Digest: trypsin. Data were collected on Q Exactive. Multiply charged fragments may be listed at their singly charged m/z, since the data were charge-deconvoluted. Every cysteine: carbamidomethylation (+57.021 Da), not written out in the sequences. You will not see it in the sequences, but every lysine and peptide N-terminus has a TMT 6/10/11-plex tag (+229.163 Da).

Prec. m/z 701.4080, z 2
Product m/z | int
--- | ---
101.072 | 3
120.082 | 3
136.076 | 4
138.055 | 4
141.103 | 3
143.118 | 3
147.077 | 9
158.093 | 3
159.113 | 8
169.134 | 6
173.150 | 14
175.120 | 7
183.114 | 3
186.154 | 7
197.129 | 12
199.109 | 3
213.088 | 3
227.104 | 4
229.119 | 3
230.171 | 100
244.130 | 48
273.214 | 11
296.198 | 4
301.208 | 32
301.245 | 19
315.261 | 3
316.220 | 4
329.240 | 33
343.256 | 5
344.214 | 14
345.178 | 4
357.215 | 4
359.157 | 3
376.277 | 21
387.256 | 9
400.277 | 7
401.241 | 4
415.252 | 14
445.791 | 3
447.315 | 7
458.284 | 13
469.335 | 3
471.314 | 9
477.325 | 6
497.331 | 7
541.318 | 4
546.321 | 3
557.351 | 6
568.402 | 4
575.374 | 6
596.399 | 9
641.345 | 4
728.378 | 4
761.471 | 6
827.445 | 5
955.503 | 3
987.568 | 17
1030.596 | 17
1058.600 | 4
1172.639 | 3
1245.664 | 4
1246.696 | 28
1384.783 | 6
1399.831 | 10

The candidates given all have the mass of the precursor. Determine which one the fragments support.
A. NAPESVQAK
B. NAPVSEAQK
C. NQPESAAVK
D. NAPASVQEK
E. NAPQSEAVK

A, which is NAPESVQAK. Matched b and y ions: 12 for A, 7 for B, 3 for C, 5 for D and 5 for E.

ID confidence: firm, 99%
Ion assignments: 230.171 [whole tag] | 376.277 [y1] | 987.568 [y7] | 415.252 [b2] | 344.214 [b1] | 387.256 [a2] | 447.315 [y2] | 761.471 [y5] | 575.374 [y3] | 827.445 [b6] | 641.345 [b4] | 316.220 [a1] | 1058.600 [y8] | 728.378 [b5] | 101.072 [immonium Q] | 955.503 [b7]